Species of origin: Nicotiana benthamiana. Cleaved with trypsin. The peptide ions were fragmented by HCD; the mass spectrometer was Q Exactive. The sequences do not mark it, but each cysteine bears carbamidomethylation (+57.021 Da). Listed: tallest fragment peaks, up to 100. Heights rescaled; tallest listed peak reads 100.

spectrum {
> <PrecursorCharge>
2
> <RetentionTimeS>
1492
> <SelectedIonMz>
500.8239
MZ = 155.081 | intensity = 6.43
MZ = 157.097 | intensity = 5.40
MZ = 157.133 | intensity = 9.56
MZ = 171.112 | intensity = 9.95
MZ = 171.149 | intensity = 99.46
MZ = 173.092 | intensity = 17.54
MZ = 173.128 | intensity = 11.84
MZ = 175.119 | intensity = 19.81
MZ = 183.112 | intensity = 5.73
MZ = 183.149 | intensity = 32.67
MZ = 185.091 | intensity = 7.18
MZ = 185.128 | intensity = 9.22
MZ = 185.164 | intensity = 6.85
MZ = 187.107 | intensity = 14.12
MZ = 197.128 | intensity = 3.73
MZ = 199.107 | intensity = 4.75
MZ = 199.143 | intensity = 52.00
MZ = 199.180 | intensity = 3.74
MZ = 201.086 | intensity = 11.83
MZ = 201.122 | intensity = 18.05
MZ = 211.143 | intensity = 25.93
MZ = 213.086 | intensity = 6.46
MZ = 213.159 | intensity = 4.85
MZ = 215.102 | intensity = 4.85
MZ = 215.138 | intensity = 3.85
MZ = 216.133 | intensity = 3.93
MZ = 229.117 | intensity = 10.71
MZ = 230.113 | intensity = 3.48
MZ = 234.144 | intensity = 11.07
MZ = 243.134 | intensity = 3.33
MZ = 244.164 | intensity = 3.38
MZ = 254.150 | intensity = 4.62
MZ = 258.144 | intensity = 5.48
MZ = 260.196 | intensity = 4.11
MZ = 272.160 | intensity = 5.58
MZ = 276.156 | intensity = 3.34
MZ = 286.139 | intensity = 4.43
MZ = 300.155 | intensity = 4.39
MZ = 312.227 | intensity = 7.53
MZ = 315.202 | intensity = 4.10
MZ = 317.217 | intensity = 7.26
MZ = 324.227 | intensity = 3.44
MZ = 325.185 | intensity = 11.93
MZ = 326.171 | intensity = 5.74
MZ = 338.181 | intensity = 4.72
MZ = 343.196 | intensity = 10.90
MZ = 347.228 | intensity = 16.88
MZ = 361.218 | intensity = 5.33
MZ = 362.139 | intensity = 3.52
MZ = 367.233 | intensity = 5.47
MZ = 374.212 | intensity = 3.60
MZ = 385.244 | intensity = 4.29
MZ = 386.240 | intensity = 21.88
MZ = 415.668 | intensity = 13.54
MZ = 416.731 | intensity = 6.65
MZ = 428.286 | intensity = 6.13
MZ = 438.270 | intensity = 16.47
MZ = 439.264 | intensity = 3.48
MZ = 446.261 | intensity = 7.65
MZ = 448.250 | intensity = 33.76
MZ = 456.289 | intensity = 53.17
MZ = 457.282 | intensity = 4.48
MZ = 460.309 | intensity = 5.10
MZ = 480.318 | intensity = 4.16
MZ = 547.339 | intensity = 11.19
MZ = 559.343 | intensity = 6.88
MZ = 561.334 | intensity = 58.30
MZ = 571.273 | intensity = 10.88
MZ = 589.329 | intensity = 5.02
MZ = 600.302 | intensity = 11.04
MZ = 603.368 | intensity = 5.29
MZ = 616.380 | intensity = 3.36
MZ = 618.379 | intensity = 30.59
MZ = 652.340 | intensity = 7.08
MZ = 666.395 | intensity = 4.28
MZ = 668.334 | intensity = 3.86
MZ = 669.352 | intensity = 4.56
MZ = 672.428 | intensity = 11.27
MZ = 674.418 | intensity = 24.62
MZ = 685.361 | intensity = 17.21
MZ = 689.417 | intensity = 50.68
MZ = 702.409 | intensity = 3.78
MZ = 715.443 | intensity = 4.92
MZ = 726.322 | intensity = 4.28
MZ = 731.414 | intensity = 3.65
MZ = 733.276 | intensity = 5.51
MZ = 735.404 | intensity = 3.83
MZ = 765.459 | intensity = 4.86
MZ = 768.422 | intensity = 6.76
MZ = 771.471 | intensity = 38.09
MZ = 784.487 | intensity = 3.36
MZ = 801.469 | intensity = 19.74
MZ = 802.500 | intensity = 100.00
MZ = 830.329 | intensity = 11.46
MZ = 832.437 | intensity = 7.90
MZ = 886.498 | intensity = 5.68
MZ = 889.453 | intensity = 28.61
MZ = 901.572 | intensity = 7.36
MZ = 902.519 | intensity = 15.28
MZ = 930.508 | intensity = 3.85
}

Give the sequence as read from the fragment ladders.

Converting the precursor at m/z 500.8239 (2+) to neutral mass gives 999.633 Da.

y series, C-terminal residue first, counted from water plus a proton (19.018):
y2 234.144: +215.126 = a gap that fits K + S (order open)
y3 347.228: +113.084 = L/I
y4 460.309: +113.081 = L/I
y5 547.339: +87.030 = S
y6 618.379: +71.040 = A
y7 689.417: +71.038 = A
y8 802.500: +113.083 = L/I
y9 901.572: +99.072 = V
MH+ minus the last y ion: 99.07 = V

With a proton (1.007) as the starting point, the b ladder from the N-terminus reads:
b2 199.143: +198.136 = perhaps V + V
b3 312.227: +113.084 = L/I

Partial sequence: VVLAASLL<gap 215.126>. L = Leu or Ile.

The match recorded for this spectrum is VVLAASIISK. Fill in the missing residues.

215.126 Da is SK, whose residues add up to 215.127.
The peptide's calculated mass is 999.633 Da.

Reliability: 99%
Peak identities:
y2	234.144
y3	347.228
y4	460.309
y5	547.339
y6	618.379
y7	689.417
y8	802.500
y9	901.572
b2	199.143
b3	312.227
y2-H2O	216.133
y8-H2O	784.487
a2	171.149
int(AAS)	230.113
int(ASI-H2O)	254.150
int(ASI)	272.160
int(LAAS)	343.196
int(ASII)	385.244